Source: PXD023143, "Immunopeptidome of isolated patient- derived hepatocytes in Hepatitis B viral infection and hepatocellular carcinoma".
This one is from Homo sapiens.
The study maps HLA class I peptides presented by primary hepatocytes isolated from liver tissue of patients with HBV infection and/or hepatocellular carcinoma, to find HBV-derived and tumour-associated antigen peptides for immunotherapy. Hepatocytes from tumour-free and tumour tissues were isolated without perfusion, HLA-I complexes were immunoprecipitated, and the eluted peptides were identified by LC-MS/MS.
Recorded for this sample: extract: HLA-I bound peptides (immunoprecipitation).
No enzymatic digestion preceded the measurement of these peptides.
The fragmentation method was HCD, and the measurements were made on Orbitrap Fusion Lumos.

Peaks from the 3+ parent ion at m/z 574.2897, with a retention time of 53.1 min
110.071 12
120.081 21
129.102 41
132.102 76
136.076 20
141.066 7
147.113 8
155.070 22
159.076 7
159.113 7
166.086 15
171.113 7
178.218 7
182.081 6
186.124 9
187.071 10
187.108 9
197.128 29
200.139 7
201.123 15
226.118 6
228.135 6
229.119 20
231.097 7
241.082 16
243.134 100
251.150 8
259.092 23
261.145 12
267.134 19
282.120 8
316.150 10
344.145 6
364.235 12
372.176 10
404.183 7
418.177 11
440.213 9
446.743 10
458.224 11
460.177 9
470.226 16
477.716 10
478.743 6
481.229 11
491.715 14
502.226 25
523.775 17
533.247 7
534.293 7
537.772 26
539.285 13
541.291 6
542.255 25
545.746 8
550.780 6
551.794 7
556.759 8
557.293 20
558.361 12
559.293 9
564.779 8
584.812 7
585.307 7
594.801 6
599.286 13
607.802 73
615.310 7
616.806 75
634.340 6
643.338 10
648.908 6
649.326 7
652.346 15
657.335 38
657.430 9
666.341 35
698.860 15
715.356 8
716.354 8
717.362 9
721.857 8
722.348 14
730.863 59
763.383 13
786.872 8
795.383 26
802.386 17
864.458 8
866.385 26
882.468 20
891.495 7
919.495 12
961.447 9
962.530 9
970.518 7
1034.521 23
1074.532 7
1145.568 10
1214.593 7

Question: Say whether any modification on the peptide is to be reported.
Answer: Yes, this peptide has oxidation on M4.

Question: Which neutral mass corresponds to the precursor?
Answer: 1719.847 Da, which is the difference m/z − 1.00728 multiplied by 3.

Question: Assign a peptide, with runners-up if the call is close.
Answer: KDRM[Oxidation]VNSNLASVEEL
Probability: 0.99

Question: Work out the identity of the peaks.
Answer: y1+ = 132.102; y2+ = 261.145; b8+ = 961.447; b8++ = 481.229; b9+ = 1074.532; b9++ = 537.772; b10+ = 1145.568; b11++ = 616.806; b12++ = 666.341; b13++ = 730.863; b14++ = 795.383; y2-H2O+ = 243.134; y3-H2O+ = 372.176; b2-H2O+ = 226.118; b10-NH3++ = 564.779; b11-H2O+ = 1214.593; b11-H2O++ = 607.802; b12-H2O++ = 657.335; b13-H2O++ = 721.857; b13-NH3++ = 722.348; b14-NH3++ = 786.872; internal SVE = 316.150